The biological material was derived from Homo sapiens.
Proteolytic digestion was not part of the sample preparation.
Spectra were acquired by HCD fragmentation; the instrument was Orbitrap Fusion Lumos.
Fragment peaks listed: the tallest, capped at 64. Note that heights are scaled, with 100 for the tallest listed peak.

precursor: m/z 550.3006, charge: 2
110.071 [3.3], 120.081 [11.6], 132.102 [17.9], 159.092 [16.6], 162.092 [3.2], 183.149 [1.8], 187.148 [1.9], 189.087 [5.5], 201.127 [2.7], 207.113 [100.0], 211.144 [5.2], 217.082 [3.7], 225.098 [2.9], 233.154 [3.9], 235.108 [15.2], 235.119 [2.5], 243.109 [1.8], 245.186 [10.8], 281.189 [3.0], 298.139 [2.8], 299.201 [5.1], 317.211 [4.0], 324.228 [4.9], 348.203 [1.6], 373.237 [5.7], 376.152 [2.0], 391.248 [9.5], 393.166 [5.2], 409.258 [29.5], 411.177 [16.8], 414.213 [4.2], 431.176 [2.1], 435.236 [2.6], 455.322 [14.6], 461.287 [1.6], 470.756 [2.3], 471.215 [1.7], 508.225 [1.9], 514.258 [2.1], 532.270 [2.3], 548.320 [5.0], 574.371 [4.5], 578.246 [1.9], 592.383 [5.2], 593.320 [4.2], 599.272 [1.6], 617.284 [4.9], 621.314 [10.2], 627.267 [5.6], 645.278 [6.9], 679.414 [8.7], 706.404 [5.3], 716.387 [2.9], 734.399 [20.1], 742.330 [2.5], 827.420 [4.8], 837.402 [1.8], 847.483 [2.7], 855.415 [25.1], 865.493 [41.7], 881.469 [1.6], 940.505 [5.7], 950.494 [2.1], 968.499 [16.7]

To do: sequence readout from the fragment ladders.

Precursor m/z = 550.3006, charge = 2+, neutral mass = 1098.587 Da.

y ladder, read from the C-terminal end, beginning with water plus a proton (19.018):
y1 132.102: +113.084 = L/I
y2 245.186: +113.084 = L/I
y4 455.322: +210.136 = possibly L/I + P
y5 592.383: +137.061 = H
y6 679.414: +87.031 = S
y7 865.493: +186.079 = W
Delta mass, final y ion to intact peptide (MH+): 234.10 = possibly A + Y, or F + S, or H + P

b ladder from the N-terminus, baseline proton = 1.007:
b2 235.108: +234.101 = possibly A + Y, or F + S, or H + P
b? 645.278: +410.170 = a gap of unknown composition
b? 742.330: +97.052 = P
b? 855.415: +113.085 = L/I
b? 968.499: +113.084 = L/I
Beyond the last b ion, up to the whole peptide (MH+, less water): 113.08 = L/I

From these steps alone: <gap 234.101>WSHPLLL. Mass does not tell L from I, so L stands for either.

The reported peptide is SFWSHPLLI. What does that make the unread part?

234.101 = SF (calculated 234.100)
Total: 1098.586 Da calculated, 1098.587 Da from the precursor.

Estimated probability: 99%
Labelled peaks:
ion	m/z
immonium H	110.071
immonium F	120.081
y1	132.102
immonium W	159.092
internal-PL-CO	183.149
a2	207.113
internal-PL	211.144
internal-SH	225.098
b2	235.108
internal-HP	235.119
y2	245.186
internal-PLL	324.228
internal-HPL	348.203
internal-WSH-H2O	393.166
internal-WSH	411.177
internal-SHPL	435.236
y4	455.322
internal-HPLL	461.287
y5	592.383
a5	617.284
b5-H2O	627.267
b5	645.278
y6	679.414
b6	742.330
a7	827.420
b7-H2O	837.402
y7-H2O	847.483
b7	855.415
y7	865.493
a8	940.505
b8-H2O	950.494
b8	968.499